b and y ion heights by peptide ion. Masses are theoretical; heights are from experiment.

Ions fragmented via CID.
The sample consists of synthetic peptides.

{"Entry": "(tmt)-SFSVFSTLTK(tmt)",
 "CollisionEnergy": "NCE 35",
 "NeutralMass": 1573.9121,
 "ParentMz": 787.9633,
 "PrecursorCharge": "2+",
 "peak_mz": [317.202, 376.276, 463.281, 464.271, 477.323, 551.303, 590.407, 650.371, 691.455, 778.487, 797.440, 884.472, 925.556, 985.519, 1024.624, 1098.603, 1111.656, 1199.651, 1258.724],
 "RelativeIntensity": [170, 300, 10, 200, 470, 610, 270, 620, 350, 790, 290, 240, 1000, 160, 260, 180, 360, 180, 220],
 "label": ["b1", "y1", "y6 2+", "b2", "y2", "b3", "y3", "b4", "y4", "y5", "b5", "b6", "y6", "b7", "y7", "b8", "y8", "b9", "y9"]}

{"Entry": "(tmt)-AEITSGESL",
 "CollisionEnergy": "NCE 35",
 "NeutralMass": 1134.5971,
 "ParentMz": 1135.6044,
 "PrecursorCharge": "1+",
 "peak_mz": [430.250, 543.334, 644.382, 731.414, 788.435, 917.478, 1004.510],
 "RelativeIntensity": [330, 310, 280, 220, 220, 1000, 490],
 "label": ["b2", "b3", "b4", "b5", "b6", "b7", "b8"]}

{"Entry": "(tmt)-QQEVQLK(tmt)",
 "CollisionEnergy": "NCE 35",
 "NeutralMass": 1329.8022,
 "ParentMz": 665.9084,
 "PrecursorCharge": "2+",
 "peak_mz": [358.229, 358.747, 376.276, 423.268, 486.287, 487.298, 489.360, 615.330, 617.418, 714.398, 716.487, 842.457, 845.529, 955.541, 973.588],
 "RelativeIntensity": [520, 70, 890, 20, 340, 40, 460, 1000, 810, 560, 830, 720, 320, 670, 970],
 "label": ["b1", "y4 2+", "y1", "y5 2+", "b2", "y6 2+", "y2", "b3", "y3", "b4", "y4", "b5", "y5", "b6", "y6"]}

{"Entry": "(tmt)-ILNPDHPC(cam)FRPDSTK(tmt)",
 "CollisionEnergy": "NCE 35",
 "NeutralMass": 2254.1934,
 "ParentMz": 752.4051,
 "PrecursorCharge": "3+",
 "peak_mz": [343.254, 376.276, 456.338, 564.355, 570.381, 620.321, 667.434, 668.848, 737.377, 740.390, 776.435, 782.461, 843.417, 846.430, 900.438, 919.520, 956.980, 1239.635],
 "RelativeIntensity": [40, 20, 40, 110, 80, 20, 10, 130, 1000, 30, 30, 520, 60, 120, 40, 30, 70, 10],
 "label": ["b1", "y1", "b2", "y3", "b3", "y8 2+", "b4", "y9 2+", "y10 2+", "b10 2+", "y5", "b5", "y12 2+", "b12 2+", "y13 2+", "b6", "y14 2+", "y8"]}

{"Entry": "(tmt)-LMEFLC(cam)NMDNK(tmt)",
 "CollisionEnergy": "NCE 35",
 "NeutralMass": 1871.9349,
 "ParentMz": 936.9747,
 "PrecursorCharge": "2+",
 "peak_mz": [343.254, 376.276, 474.295, 490.319, 603.337, 605.346, 736.386, 750.406, 765.851, 850.429, 863.490, 1010.460, 1023.520, 1123.544, 1137.563, 1268.604, 1270.612, 1383.631, 1399.655, 1497.674, 1530.695],
 "RelativeIntensity": [250, 110, 200, 930, 550, 150, 120, 440, 10, 220, 450, 460, 170, 320, 120, 110, 500, 1000, 230, 100, 390],
 "label": ["b1", "y1", "b2", "y2", "b3", "y3", "y4", "b4", "y10 2+", "y5", "b5", "y6", "b6", "y7", "b7", "b8", "y8", "b9", "y9", "b10", "y10"]}

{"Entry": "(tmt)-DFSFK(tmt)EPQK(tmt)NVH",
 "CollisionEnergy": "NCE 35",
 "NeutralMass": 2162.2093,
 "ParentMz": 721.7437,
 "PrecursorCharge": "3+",
 "peak_mz": [345.197, 369.188, 476.282, 492.266, 540.804, 542.316, 579.298, 606.837, 655.363, 726.366, 792.967, 836.483, 854.505, 898.021, 910.017, 951.557, 955.043, 1004.577, 1080.600, 1083.624, 1212.667],
 "RelativeIntensity": [139, 15, 77, 46, 15, 108, 62, 539, 108, 31, 77, 62, 31, 77, 231, 369, 154, 1000, 46, 31, 92],
 "label": ["b1", "y3", "y6 2+", "b2", "y7 2+", "b5 2+", "b3", "b6 2+", "b7 2+", "b4", "y9 2+", "y10 2+", "y5", "b9 2+", "y11 2+", "y6", "b10 2+", "b11 2+", "y7", "b5", "b6"]}

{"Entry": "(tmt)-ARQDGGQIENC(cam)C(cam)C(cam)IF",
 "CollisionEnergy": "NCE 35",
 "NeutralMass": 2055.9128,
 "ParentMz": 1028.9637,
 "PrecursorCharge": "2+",
 "peak_mz": [439.201, 457.308, 471.751, 585.367, 592.815, 599.232, 649.836, 700.394, 729.852, 757.415, 759.262, 809.867, 814.437, 873.305, 878.864, 889.882, 942.495, 946.424, 1002.348, 1055.579, 1115.432, 1184.622, 1298.665, 1300.512, 1357.533, 1458.696, 1618.726, 1756.720],
 "RelativeIntensity": [10, 60, 40, 40, 80, 40, 80, 990, 60, 50, 30, 170, 50, 40, 20, 1000, 210, 790, 30, 170, 10, 370, 130, 20, 160, 30, 10, 30],
 "label": ["y3", "b2", "b7 2+", "b3", "b9 2+", "y4", "b10 2+", "b4", "b11 2+", "b5", "y5", "b12 2+", "b6", "y6", "y14 2+", "b13 2+", "b7", "b14 2+", "y7", "b8", "y8", "b9", "b10", "y10", "y11", "b11", "b12", "y14"]}

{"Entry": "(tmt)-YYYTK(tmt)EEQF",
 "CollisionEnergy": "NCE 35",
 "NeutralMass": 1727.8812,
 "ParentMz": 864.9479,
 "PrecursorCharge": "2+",
 "peak_mz": [393.234, 556.297, 589.337, 653.858, 718.379, 719.360, 782.408, 820.408, 909.488, 1010.536, 1173.599, 1177.666, 1306.708, 1336.662, 1435.751],
 "RelativeIntensity": [190, 170, 110, 500, 1000, 120, 750, 90, 120, 190, 250, 20, 40, 290, 40],
 "label": ["b1", "b2", "b5 2+", "b6 2+", "b7 2+", "b3", "b8 2+", "b4", "y5", "y6", "y7", "b5", "b6", "y8", "b7"]}

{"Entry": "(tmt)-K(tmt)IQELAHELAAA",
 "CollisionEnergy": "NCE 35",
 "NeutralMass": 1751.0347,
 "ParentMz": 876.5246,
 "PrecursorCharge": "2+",
 "peak_mz": [571.371, 587.428, 611.315, 639.900, 682.352, 700.512, 704.422, 760.964, 795.436, 796.482, 828.571, 832.001, 957.613, 1070.697, 1141.734, 1278.793],
 "RelativeIntensity": [40, 20, 20, 110, 20, 20, 680, 690, 10, 1000, 20, 730, 40, 50, 100, 10],
 "label": ["b6 2+", "b1", "y6", "b7 2+", "y7", "b2", "b8 2+", "b9 2+", "y8", "b10 2+", "b3", "b11 2+", "b4", "b5", "b6", "b7"]}

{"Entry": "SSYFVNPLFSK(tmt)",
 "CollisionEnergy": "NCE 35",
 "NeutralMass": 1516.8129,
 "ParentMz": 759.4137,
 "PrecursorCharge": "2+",
 "peak_mz": [338.135, 376.276, 410.760, 463.308, 467.782, 485.203, 584.271, 590.850, 610.376, 672.382, 698.314, 715.898, 723.460, 795.367, 820.513, 908.451, 934.556, 1033.624, 1055.520, 1142.552, 1180.693],
 "RelativeIntensity": [30, 140, 20, 310, 80, 80, 160, 60, 160, 120, 170, 30, 70, 10, 1000, 50, 680, 140, 140, 70, 30],
 "label": ["b3", "y1", "y5 2+", "y2", "y6 2+", "b4", "b5", "y8 2+", "y3", "y9 2+", "b6", "y10 2+", "y4", "b7", "y5", "b8", "y6", "y7", "b9", "b10", "y8"]}

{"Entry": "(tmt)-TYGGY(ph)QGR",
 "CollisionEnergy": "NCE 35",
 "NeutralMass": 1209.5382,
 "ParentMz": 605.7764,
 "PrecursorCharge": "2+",
 "peak_mz": [175.119, 232.140, 302.118, 330.629, 331.218, 359.139, 360.199, 440.671, 494.281, 551.303, 608.324, 660.250, 717.272, 851.354, 880.335, 979.412, 1036.434],
 "RelativeIntensity": [170, 120, 20, 50, 500, 160, 110, 50, 680, 880, 90, 250, 1000, 470, 820, 420, 580],
 "label": ["y1", "y2", "y4 2+", "y5 2+", "b1", "y6 2+", "y3", "y7 2+", "b2", "b3", "b4", "y5", "y6", "b5", "y7", "b6", "b7"]}

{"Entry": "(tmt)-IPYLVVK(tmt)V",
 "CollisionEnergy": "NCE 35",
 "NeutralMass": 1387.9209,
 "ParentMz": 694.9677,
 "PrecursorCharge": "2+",
 "peak_mz": [343.254, 475.344, 523.844, 574.413, 603.370, 636.428, 673.481, 716.454, 786.565, 815.523, 914.591, 949.628, 1046.681],
 "RelativeIntensity": [370, 70, 20, 100, 30, 140, 80, 30, 50, 50, 30, 20, 1000],
 "label": ["b1", "y2", "y7 2+", "y3", "b3", "b7 2+", "y4", "b4", "y5", "b5", "b6", "y6", "y7"]}

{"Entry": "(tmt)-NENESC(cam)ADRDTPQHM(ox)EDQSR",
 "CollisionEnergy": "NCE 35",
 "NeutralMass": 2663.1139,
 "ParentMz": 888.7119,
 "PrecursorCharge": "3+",
 "peak_mz": [390.210, 473.256, 505.237, 710.802, 716.341, 758.334, 761.326, 873.881, 942.411, 974.897, 1080.450, 1096.440, 1137.963, 1149.468, 1244.532, 1245.508],
 "RelativeIntensity": [417, 83, 83, 1000, 83, 333, 167, 167, 83, 167, 167, 83, 583, 250, 250, 167],
 "label": ["y3", "b2", "y4", "b10 2+", "b4", "y12 2+", "b11 2+", "b13 2+", "b14 2+", "y16 2+", "b16 2+", "y18 2+", "b17 2+", "b8", "y10", "b19 2+"]}